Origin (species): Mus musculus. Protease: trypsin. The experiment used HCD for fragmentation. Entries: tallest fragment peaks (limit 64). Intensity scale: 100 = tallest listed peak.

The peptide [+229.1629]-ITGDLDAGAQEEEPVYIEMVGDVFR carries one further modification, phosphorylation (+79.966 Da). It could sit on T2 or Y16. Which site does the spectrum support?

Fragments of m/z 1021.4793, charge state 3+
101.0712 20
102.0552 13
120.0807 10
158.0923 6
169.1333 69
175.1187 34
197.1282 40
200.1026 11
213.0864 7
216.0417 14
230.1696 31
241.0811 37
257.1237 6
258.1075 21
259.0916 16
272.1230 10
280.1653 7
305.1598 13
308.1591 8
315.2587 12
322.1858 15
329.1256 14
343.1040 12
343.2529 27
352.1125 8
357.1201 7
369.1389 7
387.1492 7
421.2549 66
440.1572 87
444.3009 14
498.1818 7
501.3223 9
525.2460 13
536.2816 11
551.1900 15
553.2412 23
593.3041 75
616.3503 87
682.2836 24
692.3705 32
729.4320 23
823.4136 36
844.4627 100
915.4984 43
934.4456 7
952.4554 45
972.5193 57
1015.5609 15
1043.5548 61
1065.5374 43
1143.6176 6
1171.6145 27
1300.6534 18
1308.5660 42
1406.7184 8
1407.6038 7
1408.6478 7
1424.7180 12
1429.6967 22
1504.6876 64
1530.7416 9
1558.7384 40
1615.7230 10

Supporting ion data: b4 at 616.3503, b6 at 844.4627 and y12 at 1504.6876. Fit: Y16, not T2. The modification is placed on Y16, which gives [+229.1629]-ITGDLDAGAQEEEPVY[+79.9663]IEMVGDVFR.

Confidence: 99%
Explained peaks: b6 = 844.4627, int(PVY[+79.9663]) = 440.1572, b4 = 616.3503, y5 = 593.3041, int(PV-CO) = 169.1333, y3 = 421.2549, y12 = 1504.6876, b9 = 1043.5548, b8 = 972.5193, y8 = 952.4554, b7 = 915.4984, y9 = 1065.5374, y10 = 1308.5660, int(PV) = 197.1282, b13 = 1558.7384, int(EE-H2O) = 241.0811, y7 = 823.4136, y1 = 175.1187, y6 = 692.3705, tag ion = 230.1696, b10 = 1171.6145, b1 = 343.2529, int(PVY[+79.9663]IE) = 682.2836, int(PVY[+79.9663]I) = 553.2412, b5 = 729.4320, b12 = 1429.6967, int(QE) = 258.1075, immonium Q = 101.0712, b11 = 1300.6534, int(EE) = 259.0916, y2 = 322.1858, a9 = 1015.5609, immonium Y(ph) = 216.0417, b2 = 444.3009, int(Y[+79.9663]I-CO) = 329.1256, y2-NH3 = 305.1598, immonium E = 102.0552, a1 = 315.2587, int(VY[+79.9663]) = 343.1040, int(AQ) = 200.1026, y4 = 536.2816, immonium F = 120.0807, y13-H2O = 1615.7230, int(VGD) = 272.1230, a13 = 1530.7416, b3 = 501.3223, int(Y[+79.9663]I) = 357.1201, int(QEE) = 387.1492, int(QEE-H2O) = 369.1389, y8-H2O = 934.4456, a10 = 1143.6176, y1-NH3 = 158.0923, int(GAQ) = 257.1237